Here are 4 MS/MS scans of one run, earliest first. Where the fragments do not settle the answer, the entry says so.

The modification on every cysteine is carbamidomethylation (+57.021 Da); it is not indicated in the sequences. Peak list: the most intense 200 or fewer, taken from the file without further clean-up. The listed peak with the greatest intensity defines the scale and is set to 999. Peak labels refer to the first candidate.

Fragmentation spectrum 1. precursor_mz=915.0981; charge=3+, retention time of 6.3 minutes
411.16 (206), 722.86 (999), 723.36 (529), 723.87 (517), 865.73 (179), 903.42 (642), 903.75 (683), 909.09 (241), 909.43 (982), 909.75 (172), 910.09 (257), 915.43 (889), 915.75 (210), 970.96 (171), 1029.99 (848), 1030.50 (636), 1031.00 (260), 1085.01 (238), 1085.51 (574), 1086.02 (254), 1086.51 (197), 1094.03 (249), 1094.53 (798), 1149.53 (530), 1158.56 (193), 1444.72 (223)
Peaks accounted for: -
Rank 1: no reliable match

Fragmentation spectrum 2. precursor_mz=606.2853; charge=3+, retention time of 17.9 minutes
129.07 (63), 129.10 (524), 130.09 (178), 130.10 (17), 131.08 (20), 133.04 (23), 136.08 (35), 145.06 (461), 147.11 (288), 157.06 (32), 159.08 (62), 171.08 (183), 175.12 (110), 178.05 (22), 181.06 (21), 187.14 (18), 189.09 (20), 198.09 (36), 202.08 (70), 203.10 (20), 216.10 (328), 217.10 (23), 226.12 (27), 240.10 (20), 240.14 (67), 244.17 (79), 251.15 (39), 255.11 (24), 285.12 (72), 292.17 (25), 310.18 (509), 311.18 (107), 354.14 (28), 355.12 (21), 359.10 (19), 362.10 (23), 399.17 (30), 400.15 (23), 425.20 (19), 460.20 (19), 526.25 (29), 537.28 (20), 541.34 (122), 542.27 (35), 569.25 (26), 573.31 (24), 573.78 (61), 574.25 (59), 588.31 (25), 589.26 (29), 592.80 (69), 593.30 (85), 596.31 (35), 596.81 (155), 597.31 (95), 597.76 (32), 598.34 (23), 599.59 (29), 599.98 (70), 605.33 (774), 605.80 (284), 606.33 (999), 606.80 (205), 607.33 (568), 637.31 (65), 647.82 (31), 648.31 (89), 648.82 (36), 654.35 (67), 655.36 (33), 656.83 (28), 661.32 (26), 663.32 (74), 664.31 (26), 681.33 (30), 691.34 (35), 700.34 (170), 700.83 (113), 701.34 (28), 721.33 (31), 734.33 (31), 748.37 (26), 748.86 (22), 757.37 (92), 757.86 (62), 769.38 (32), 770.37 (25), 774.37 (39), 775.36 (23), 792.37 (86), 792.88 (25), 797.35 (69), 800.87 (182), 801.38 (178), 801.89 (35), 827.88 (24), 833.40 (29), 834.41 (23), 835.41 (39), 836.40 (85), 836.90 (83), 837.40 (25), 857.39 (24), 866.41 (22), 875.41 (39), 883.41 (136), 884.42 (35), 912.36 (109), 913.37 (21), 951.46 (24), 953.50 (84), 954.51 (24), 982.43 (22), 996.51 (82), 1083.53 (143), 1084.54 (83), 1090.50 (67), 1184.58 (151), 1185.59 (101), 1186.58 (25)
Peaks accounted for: -
Rank 1: no confident match

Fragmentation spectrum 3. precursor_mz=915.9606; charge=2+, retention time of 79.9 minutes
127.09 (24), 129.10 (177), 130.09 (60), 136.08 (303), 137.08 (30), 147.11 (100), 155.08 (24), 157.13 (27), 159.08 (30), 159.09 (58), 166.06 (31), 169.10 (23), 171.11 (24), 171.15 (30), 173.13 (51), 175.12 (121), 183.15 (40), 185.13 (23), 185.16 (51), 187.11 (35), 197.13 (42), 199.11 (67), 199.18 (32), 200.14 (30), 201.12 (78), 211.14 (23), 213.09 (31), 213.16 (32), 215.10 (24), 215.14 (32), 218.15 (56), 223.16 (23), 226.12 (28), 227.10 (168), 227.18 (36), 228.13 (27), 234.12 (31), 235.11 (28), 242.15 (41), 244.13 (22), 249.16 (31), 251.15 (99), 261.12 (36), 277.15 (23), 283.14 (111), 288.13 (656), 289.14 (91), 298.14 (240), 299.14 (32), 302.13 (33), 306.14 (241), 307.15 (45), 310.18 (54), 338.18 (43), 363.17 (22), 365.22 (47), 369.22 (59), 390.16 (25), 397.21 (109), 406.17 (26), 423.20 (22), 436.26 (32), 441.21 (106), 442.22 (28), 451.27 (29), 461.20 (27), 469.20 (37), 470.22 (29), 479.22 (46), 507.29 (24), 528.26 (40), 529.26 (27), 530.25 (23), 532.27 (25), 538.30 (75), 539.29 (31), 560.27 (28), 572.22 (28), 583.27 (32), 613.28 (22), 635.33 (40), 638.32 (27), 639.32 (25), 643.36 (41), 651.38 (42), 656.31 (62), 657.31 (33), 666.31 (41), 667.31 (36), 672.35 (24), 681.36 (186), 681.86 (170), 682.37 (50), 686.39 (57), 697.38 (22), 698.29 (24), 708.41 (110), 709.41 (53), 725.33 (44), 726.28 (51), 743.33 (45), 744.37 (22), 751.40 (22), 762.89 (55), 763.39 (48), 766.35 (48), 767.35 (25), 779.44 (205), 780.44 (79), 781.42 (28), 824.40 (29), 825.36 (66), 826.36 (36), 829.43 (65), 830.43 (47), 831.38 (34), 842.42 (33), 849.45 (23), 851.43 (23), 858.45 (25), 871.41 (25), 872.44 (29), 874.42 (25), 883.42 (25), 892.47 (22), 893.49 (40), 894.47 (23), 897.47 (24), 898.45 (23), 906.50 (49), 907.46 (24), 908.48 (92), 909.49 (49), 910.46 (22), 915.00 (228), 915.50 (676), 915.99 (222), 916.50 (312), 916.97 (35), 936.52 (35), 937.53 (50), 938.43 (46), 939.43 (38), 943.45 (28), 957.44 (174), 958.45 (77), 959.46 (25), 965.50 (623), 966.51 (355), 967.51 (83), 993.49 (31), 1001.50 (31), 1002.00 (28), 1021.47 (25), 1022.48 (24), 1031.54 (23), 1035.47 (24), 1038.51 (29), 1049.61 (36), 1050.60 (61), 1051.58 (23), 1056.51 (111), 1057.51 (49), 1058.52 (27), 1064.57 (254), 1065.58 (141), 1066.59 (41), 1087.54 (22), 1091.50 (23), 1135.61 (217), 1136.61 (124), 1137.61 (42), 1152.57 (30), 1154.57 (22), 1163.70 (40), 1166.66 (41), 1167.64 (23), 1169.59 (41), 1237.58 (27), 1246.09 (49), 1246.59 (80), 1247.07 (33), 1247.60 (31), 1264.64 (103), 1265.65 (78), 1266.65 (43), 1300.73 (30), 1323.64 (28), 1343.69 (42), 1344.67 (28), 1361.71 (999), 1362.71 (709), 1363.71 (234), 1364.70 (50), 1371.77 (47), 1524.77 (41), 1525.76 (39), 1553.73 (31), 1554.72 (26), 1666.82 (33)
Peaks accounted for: -
Rank 1: unknown

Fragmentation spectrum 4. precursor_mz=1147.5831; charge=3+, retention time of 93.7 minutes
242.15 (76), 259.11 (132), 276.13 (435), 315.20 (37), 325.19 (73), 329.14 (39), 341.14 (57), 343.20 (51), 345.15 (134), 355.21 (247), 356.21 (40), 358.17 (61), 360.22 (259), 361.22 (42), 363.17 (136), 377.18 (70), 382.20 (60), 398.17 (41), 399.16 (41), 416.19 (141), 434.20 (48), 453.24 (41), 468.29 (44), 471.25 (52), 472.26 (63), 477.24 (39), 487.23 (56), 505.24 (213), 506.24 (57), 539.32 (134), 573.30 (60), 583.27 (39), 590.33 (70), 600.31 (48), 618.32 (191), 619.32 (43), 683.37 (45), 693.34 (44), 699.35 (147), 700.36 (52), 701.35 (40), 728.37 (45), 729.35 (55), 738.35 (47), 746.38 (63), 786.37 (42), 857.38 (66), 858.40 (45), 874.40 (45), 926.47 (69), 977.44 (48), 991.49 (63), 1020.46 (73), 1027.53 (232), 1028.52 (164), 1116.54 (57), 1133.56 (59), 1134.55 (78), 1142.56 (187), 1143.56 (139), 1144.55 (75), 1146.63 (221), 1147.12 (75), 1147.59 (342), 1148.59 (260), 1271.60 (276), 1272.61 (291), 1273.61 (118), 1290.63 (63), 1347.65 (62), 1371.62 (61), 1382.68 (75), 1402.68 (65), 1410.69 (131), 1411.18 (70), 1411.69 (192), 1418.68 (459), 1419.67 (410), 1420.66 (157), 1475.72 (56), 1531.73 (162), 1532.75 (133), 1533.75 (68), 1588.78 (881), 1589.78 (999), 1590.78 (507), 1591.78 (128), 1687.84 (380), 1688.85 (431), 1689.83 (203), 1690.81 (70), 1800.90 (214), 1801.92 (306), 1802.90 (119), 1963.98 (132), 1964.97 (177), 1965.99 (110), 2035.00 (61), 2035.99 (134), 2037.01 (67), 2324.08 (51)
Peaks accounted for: -
Rank 1: unknown
Some peaks fit a peptide that may have been co-isolated: FQSAAIGALQEASEAYLVGLFEDTNLCAIHAK, charge 3, m/z 1146.58; its peaks: 276.13 (b2); 355.21 (y3); 363.17 (b3); 468.29 (y4); 505.24 (b5); 618.32 (b6); 746.38 (b8); 1027.53 (y9); 1142.56 (y10); 1271.60 (y11); 1418.68 (y12); 1588.78 (y14); 1687.84 (y15)

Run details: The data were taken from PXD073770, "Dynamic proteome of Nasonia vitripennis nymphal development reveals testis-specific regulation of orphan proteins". Biological source: Nasonia vitripennis. Enzymatic digestion was performed using trypsin. Spectra were acquired on Q Exactive HF.